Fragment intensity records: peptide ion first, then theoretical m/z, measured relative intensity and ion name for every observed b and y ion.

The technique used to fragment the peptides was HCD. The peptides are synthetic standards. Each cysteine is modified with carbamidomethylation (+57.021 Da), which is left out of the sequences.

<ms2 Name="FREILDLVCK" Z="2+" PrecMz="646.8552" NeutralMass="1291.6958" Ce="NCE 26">
<mass>147.11 304.18 307.14 387.71 406.21 433.22 444.25 493.79 519.30 546.30 573.80 634.32 659.39 747.41 774.41 860.49 887.50 986.57 989.53 1146.60</mass>
<rel>21 4 100 2 12 1 8 4 49 3 3 8 9 4 65 2 35 94 5 21</rel>
<ann>"y1" "b2" "y2" "b6^2+" "y3" "b3" "b7^2+" "b8^2+" "y4" "b4" "b9^2+" "y5" "b5" "y6" "b6" "y7" "b7" "b8" "y8" "b9"</ann>
</ms2>

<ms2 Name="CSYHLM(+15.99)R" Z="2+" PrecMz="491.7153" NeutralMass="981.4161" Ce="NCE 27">
<mass>175.12 248.07 286.65 322.15 368.18 411.13 411.70 435.24 548.19 572.30 661.28 735.36 808.31 822.39</mass>
<rel>42 63 33 38 46 19 39 73 34 100 27 74 7 26</rel>
<ann>"y1" "b2" "y4^2+" "y2" "y5^2+" "b3" "y6^2+" "y3" "b4" "y4" "b5" "y5" "b6" "y6"</ann>
</ms2>

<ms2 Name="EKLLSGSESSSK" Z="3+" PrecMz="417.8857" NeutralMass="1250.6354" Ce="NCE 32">
<mass>147.11 161.09 204.61 234.14 258.14 312.65 321.18 371.23 408.21 441.21 484.31 537.25 561.80 624.28 628.37 681.30 715.40 768.34 881.42</mass>
<rel>30 1 3 48 12 4 40 17 100 3 5 40 1 25 2 27 1 12 1</rel>
<ann>"y1" "y3^2+" "y4^2+" "y2" "b2" "y6^2+" "y3" "b3" "y4" "y9^2+" "b4" "y5" "y11^2+" "y6" "b6" "y7" "b7" "y8" "y9"</ann>
</ms2>

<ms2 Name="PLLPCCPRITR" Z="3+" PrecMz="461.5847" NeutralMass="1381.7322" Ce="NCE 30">
<mass>175.12 211.14 276.17 324.23 401.72 481.74 530.26 586.80 643.35 962.47 1059.52</mass>
<rel>4 30 3 3 1 3 100 68 39 1 1</rel>
<ann>"y1" "b2" "y2" "b3" "y6^2+" "y7^2+" "y8^2+" "y9^2+" "y10^2+" "y7" "y8"</ann>
</ms2>

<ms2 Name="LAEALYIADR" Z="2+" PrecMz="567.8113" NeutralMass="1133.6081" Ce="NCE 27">
<mass>175.12 185.13 290.15 314.17 319.17 361.18 375.71 385.21 411.23 474.27 475.75 498.29 511.27 637.33 661.36 750.41 774.44 821.45 845.48 950.49 960.50 1021.53</mass>
<rel>12 83 9 41 3 35 3 42 1 52 3 12 1 100 5 47 1 44 1 50 1 18</rel>
<ann>"y1" "b2" "y2" "b3" "y5^2+" "y3" "y6^2+" "b4" "y7^2+" "y4" "y8^2+" "b5" "y9^2+" "y5" "b6" "y6" "b7" "y7" "b8" "y8" "b9" "y9"</ann>
</ms2>

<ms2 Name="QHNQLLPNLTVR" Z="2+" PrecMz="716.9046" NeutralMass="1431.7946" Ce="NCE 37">
<mass>175.12 266.12 274.19 375.24 380.17 488.32 602.36 621.31 652.88 699.41 812.50 925.58 1053.64 1167.68</mass>
<rel>27 13 2 5 25 4 2 2 2 100 44 36 29 71</rel>
<ann>"y1" "b2" "y2" "y3" "b3" "y4" "y5" "b5" "y11^2+" "y6" "y7" "y8" "y9" "y10"</ann>
</ms2>

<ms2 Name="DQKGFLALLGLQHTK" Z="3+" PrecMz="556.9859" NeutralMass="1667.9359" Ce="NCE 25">
<mass>147.11 244.09 248.16 313.68 342.20 345.18 372.19 380.70 385.22 398.74 437.25 455.28 490.80 493.79 522.30 547.34 576.28 578.84 626.36 649.39 683.38 689.36 711.40 713.43 760.40 761.92 796.47 873.48 909.55 986.57 1043.59</mass>
<rel>5 11 9 3 15 2 4 13 6 30 32 14 6 10 9 3 4 2 13 19 100 5 10 29 46 5 40 45 8 3 4</rel>
<ann>"y1" "b2" "y2" "y5^2+" "y6^2+" "b6^2+" "b3" "b7^2+" "y3" "y7^2+" "b8^2+" "y8^2+" "y9^2+" "b9^2+" "b10^2+" "y10^2+" "b5" "b11^2+" "y5" "y12^2+" "y6" "b6" "b13^2+" "y13^2+" "b7" "b14^2+" "y7" "b8" "y8" "b9" "b10"</ann>
</ms2>

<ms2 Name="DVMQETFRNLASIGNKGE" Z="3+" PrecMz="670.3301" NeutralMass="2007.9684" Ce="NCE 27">
<mass>148.06 205.08 215.10 309.17 333.18 346.14 352.68 447.22 474.20 504.23 504.24 561.26 579.81 603.24 617.33 617.80 653.35 696.83 703.87 704.36 768.39 775.39 832.42 897.94 1007.46 1121.50 1234.59 1305.63</mass>
<rel>35 4 51 7 9 11 6 7 5 69 69 39 8 7 22 37 22 9 33 100 62 44 71 88 5 16 4 4</rel>
<ann>"y1" "y2" "b2" "y6^2+" "y3" "b3" "y7^2+" "y4" "b4" "b8^2+" "y5" "b9^2+" "y11^2+" "b5" "y6" "b10^2+" "y12^2+" "b12^2+" "y13^2+" "y7" "y14^2+" "y8" "y15^2+" "y16^2+" "b8" "b9" "b10" "b11"</ann>
</ms2>

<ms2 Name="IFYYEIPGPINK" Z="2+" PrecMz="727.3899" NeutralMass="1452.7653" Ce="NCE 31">
<mass>147.11 261.16 261.16 313.19 374.24 424.22 434.25 471.29 528.31 587.29 625.37 716.33 738.45 829.41 867.49 1030.56 1193.62 1193.62 1340.69</mass>
<rel>2 36 36 1 2 9 1 8 6 1 100 4 14 1 9 14 15 15 2</rel>
<ann>"y1" "y2" "b2" "y6^2+" "y3" "b3" "y8^2+" "y4" "y5" "b4" "y6" "b5" "y7" "b6" "y8" "y9" "y10" "b10" "y11"</ann>
</ms2>

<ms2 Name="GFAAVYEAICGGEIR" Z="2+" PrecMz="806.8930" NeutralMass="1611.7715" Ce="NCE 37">
<mass>175.12 205.10 276.13 288.20 347.17 417.25 446.24 474.27 531.29 691.32 804.40 875.44 1004.48 1167.55 1266.61 1337.65 1408.69</mass>
<rel>17 39 90 26 37 2 5 4 20 35 28 57 49 100 28 9 3</rel>
<ann>"y1" "b2" "b3" "y2" "b4" "y3" "b5" "y4" "y5" "y6" "y7" "y8" "y9" "y10" "y11" "y12" "y13"</ann>
</ms2>

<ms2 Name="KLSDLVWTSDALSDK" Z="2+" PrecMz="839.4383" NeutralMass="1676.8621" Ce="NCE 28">
<mass>147.11 242.19 262.14 329.22 349.17 444.25 462.26 533.29 557.33 573.30 608.81 648.32 656.40 665.36 735.35 766.39 775.39 836.40 842.48 943.52 1022.48 1030.56 1121.55 1145.58 1216.62 1234.63 1329.70 1349.66 1416.74 1436.69 1531.76 1549.77</mass>
<rel>13 16 14 7 33 29 10 28 23 1 2 7 57 1 21 1 3 50 24 9 100 3 46 14 10 24 11 10 4 45 9 21</rel>
<ann>"y1" "b2" "y2" "b3" "y3" "b4" "y4" "y5" "b5" "b10^2+" "b11^2+" "y6" "b6" "b12^2+" "y7" "b14^2+" "y14^2+" "y8" "b7" "b8" "y9" "b9" "y10" "b10" "b11" "y11" "b12" "y12" "b13" "y13" "b14" "y14"</ann>
</ms2>

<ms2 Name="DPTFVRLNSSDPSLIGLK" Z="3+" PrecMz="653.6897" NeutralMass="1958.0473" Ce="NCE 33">
<mass>147.11 213.09 260.20 314.13 317.22 358.69 364.24 421.75 430.30 461.20 472.25 515.77 543.39 559.29 560.27 622.35 630.42 700.40 708.84 716.37 727.47 749.93 823.47 829.46 842.50 873.99 922.52 929.53 943.50 1016.56 1030.53 1117.56 1130.61 1232.59</mass>
<rel>22 30 10 24 42 1 32 1 22 2 1 1 9 5 3 2 14 13 1 4 100 46 62 3 13 68 3 8 3 6 2 8 3 5</rel>
<ann>"y1" "b2" "y2" "b3" "y3" "b6^2+" "y7^2+" "y8^2+" "y4" "b4" "b8^2+" "b9^2+" "y5" "b10^2+" "b5" "y12^2+" "y6" "y13^2+" "b13^2+" "b6" "y7" "y14^2+" "y15^2+" "b7" "y8" "y16^2+" "y17^2+" "y9" "b8" "y10" "b9" "b10" "y11" "b11"</ann>
</ms2>

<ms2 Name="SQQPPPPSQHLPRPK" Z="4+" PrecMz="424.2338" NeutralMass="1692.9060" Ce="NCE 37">
<mass>147.11 216.10 244.17 344.16 441.21 481.78 497.32 530.31 578.83 610.40 627.36 747.46 962.55 1059.61</mass>
<rel>32 53 21 38 21 15 100 43 44 39 12 47 14 11</rel>
<ann>"y1" "b2" "y2" "b3" "b4" "y8^2+" "y4" "y9^2+" "y10^2+" "y5" "y11^2+" "y6" "y8" "y9"</ann>
</ms2>